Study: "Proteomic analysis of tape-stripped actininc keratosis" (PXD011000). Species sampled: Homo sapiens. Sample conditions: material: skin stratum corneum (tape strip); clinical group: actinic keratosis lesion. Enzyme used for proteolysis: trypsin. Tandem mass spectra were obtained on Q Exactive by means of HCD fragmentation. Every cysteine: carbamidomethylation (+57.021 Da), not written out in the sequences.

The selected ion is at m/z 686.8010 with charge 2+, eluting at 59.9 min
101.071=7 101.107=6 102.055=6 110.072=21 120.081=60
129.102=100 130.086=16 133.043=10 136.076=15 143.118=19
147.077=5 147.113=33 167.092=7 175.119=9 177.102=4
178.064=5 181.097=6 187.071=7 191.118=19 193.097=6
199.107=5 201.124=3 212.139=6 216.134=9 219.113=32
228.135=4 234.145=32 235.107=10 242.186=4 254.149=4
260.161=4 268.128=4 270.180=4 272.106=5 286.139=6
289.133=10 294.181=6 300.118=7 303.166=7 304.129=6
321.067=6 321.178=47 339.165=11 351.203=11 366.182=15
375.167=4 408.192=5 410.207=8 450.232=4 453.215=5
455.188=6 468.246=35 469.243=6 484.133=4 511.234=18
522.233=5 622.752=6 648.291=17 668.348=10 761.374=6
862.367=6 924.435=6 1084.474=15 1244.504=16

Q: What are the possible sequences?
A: KCCYLHCGFK
Posterior probability: 99%
Also possible: none

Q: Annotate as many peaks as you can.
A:
147.113: y1 +K
294.181: y2 +F
351.203: y3 +G
511.234: y4 +C
648.291: y5 +H
761.374: y6 +L
924.435: y7 +Y
1084.474: y8 +C
1244.504: y9 +C
622.752: y9^2
289.133: b2 +KC
862.367: b6
129.102: y1-H2O
130.086: y1-NH3
272.106: b2-NH3
101.107: a1
484.133: internal CCY
110.072: imm(H)
120.081: imm(F)
133.043: imm(C(cam))
136.076: imm(Y)